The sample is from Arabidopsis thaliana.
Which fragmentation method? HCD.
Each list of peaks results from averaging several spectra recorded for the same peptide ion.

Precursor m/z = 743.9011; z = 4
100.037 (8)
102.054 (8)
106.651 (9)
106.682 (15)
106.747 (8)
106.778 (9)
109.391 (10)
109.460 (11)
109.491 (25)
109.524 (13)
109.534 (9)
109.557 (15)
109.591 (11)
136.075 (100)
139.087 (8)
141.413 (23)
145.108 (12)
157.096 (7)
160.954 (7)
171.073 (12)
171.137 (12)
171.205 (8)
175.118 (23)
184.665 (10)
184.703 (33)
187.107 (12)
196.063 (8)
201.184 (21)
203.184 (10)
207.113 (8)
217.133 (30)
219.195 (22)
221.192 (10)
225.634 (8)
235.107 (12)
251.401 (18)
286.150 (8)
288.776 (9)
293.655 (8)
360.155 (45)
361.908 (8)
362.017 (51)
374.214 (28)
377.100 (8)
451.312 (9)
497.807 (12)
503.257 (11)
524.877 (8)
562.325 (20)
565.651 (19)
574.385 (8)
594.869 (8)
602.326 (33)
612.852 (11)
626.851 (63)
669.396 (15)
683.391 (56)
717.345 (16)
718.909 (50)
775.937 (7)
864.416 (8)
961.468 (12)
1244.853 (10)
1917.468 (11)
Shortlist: {"(+304.21)-QK(+304.21)EEELALLYADPFDVEAQR": 0.99}
Protein: Protein DNA-DAMAGE INDUCIBLE 1 (DDI1, Q1EBV4)
Protein positions: 151-170
Species: Arabidopsis thaliana
Peak labels: immonium E at 102.054, immonium Y at 136.075, y(1) at 175.118, y(2)-17 at 286.150, DPF internal at 360.155, y(3) at 374.214, b(3)^2 at 497.807, y(4) at 503.257, b(4)^2 at 562.325, y(5) at 602.326, b(5)^2 at 626.851, b(6)^2 at 683.391, y(6) at 717.345, b(7)^2 at 718.909, y(7) at 864.416, y(8) at 961.468